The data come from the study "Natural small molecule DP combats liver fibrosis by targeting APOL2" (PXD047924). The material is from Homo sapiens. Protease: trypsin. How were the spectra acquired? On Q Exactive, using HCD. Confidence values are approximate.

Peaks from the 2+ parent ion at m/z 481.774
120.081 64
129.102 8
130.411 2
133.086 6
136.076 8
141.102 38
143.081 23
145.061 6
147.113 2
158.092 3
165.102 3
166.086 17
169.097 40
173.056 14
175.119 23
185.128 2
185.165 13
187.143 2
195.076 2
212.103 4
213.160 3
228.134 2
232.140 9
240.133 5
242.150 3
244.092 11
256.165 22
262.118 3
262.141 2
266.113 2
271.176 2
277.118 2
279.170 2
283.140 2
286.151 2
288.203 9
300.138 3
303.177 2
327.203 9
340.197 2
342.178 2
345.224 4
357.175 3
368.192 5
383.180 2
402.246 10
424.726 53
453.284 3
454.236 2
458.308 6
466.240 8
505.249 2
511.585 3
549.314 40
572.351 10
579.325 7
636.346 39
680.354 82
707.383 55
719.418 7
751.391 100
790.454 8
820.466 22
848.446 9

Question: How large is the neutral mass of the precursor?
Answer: The value is 961.533 Da, the product of (m/z − 1.00728) and 2.

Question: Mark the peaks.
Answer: 136.076 [imm Y] | 143.081 [b1] | 158.092 [y1-NH3] | 175.119 [y1] | 242.150 [internal IAG] | 256.165 [b2] | 286.151 [y2-NH3] | 303.177 [y2] | 327.203 [b3] | 466.240 [y3] | 579.325 [y4] | 636.346 [y5] | 707.383 [y6] | 820.466 [y7]

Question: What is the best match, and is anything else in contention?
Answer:
1) [Carbamyl]-VIAGLYQR: good, 85%
2) none of these: speculative, 15%

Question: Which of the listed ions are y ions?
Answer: y1, y2, y3, y4, y5, y6 and y7.

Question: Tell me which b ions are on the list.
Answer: b1, b2 and b3.